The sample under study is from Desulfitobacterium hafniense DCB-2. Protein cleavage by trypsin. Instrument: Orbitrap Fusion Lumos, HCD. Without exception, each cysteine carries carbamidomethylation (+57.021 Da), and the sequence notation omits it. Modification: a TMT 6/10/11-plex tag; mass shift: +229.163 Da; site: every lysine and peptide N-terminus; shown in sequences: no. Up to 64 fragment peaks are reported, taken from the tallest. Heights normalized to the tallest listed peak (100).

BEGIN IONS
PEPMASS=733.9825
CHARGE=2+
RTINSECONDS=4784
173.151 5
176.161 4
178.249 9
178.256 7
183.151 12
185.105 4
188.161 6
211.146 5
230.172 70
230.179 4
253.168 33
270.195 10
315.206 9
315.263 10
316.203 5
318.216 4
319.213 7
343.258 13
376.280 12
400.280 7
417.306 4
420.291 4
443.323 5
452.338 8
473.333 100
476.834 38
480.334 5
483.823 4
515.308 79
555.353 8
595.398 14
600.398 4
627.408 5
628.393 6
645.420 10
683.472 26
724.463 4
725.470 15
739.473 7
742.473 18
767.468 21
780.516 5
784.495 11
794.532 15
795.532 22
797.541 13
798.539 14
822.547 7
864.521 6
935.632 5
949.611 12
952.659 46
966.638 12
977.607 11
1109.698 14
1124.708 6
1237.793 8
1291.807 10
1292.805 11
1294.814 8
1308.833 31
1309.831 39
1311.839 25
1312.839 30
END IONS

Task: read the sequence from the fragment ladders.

With m/z 733.9825 and charge 2+, the precursor has a neutral mass of 1465.950 Da.

y ladder, starting at 19.018 for water plus a proton, read from the C-terminus:
y1 376.280: +357.262 = K(+229.16)
y2 473.333: +97.053 = P
y4 683.472: +210.139 = perhaps L/I + P (order unknown)
y6 952.659: +269.187 = perhaps L/I + R (order unknown)
y8 1124.708: +172.049 = perhaps D + G (order unknown)
How far from the last y ion to MH+? 342.25 = L/I with the terminal +229.16

From a start of one proton (1.007), the b ions read from the N-terminal end:
b1 343.258: +342.251 = L/I with the terminal +229.16
b2 400.280: +57.022 = G
b3 515.308: +115.028 = D
b4 628.393: +113.085 = L/I
b5 784.495: +156.102 = R

Reading, N- to C-terminus: LGDLR[gap 210.139]PK (unresolved stretches are given as masses). Read L as L or I.

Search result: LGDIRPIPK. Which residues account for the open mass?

Gap 210.139 -> PI (210.137)
The whole peptide comes to 1465.939 Da, against 1465.950 measured.

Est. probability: 99%
Interpreted peaks: 473.333 is y2, 515.308 is b3, 230.172 is tag ion, 952.659 is y6, 476.834 is y6++, 683.472 is y4, 767.468 is b5-NH3, 725.470 is p-NH3++, 343.258 is b1, 376.280 is y1, 183.151 is internal PI-CO, 784.495 is b5, 977.607 is b7-NH3, 270.195 is internal IR, 315.263 is a1, 822.547 is y5-NH3, 400.280 is b2, 1124.708 is y8, 628.393 is b4, 864.521 is b6-NH3, 935.632 is y6-NH3, 211.146 is internal PI, 480.334 is internal IRPI, 420.291 is y5++, 600.398 is a4